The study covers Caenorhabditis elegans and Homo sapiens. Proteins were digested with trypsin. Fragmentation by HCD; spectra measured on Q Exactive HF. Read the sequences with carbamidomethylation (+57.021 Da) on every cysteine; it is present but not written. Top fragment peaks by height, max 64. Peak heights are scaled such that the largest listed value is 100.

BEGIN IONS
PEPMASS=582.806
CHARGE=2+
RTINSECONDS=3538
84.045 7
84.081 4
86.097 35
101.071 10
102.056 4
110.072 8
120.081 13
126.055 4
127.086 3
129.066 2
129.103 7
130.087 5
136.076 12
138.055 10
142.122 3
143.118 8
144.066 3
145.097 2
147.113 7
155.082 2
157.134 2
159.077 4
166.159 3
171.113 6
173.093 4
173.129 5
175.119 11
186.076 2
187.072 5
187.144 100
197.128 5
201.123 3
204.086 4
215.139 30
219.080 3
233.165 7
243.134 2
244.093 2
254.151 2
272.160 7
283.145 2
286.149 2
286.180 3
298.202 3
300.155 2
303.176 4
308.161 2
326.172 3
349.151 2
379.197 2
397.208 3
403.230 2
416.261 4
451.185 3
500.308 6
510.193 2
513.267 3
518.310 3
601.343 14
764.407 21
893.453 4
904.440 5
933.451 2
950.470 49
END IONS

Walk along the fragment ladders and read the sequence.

The neutral mass is 1163.597 Da for the 2+ precursor at m/z 582.806.

y series from the C-terminal end, starting value H2O + H+ (19.018):
y1 175.119: +156.101 = R
y2 303.176: +128.057 = Q
y3 416.261: +113.085 = L/I
y5 601.343: +185.082 = a gap that could be A + N, or G + Q
y6 764.407: +163.064 = Y
y7 893.453: +129.046 = E
y8 950.470: +57.017 = G
Remainder from the last y ion to MH+: 214.13 = a gap that could be L/I + T

b-ion ladder, read starting at the N-terminus, from a single proton (1.007):
b2 215.139: +214.132 = a gap that could be L/I + T
b3 272.160: +57.021 = G

Result: <214.132>GEY<185.082>LQR, incomplete where a mass is shown. Read L as L or I.

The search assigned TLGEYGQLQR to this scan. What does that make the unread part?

- TL: calculated 214.132, observed 214.132
- GQ: calculated 185.080, observed 185.082
Its calculated mass is 1163.593 Da, and the precursor gives 1163.597.

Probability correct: 0.99
Peak assignments: 84.045 [immonium E-H2O], 86.097 [immonium L/I], 101.071 [immonium Q], 102.056 [immonium E], 136.076 [immonium Y], 143.118 [internal-LG-CO], 159.077 [internal-GE-CO], 171.113 [internal-LG], 175.119 [y1], 187.072 [internal-GE], 187.144 [a2], 197.128 [b2-H2O], 215.139 [b2], 254.151 [b3-H2O], 272.160 [b3], 286.149 [y2-NH3], 300.155 [internal-LGE], 303.176 [y2], 349.151 [internal-YGQ], 416.261 [y3], 601.343 [y5], 764.407 [y6], 893.453 [y7], 933.451 [y8-NH3], 950.470 [y8]